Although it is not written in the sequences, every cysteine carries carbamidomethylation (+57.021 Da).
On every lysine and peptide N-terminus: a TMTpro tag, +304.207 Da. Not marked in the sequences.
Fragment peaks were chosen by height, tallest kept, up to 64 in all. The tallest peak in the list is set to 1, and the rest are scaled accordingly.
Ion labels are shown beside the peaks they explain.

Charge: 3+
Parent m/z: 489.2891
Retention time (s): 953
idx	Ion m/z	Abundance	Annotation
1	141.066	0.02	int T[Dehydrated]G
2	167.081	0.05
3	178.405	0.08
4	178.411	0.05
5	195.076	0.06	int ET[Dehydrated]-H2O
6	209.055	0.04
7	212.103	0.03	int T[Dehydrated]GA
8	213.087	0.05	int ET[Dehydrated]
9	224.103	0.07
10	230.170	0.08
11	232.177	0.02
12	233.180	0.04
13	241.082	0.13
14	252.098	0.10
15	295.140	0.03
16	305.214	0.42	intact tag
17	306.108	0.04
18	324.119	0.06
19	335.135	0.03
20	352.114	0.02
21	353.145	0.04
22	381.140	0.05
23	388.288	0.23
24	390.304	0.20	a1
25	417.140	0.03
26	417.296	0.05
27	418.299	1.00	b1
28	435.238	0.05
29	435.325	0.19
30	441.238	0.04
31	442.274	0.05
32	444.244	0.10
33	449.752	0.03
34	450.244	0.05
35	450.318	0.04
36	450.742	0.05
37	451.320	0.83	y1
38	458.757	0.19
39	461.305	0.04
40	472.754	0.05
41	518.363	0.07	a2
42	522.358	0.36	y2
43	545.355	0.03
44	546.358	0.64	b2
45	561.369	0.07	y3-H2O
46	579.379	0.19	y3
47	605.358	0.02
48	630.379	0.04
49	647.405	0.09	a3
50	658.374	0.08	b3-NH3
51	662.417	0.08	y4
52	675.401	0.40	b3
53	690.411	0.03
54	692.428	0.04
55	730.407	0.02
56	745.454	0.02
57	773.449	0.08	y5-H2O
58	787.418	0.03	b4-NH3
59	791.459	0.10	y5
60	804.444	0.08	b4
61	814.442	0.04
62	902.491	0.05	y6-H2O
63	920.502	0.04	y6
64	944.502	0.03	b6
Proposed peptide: LQEET[Dehydrated]GAK, 90%
Theoretical neutral mass: 1464.8433 Da
Share of listed intensity explained: 68%
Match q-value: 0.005
Observed mass: 1464.845 Da
Order not fixed by the main ion series: none

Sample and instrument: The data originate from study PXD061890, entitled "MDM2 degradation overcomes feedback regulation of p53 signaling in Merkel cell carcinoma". The sample derives from Homo sapiens. Cleaved with trypsin. How were the spectra acquired? On Orbitrap Fusion Lumos, using HCD.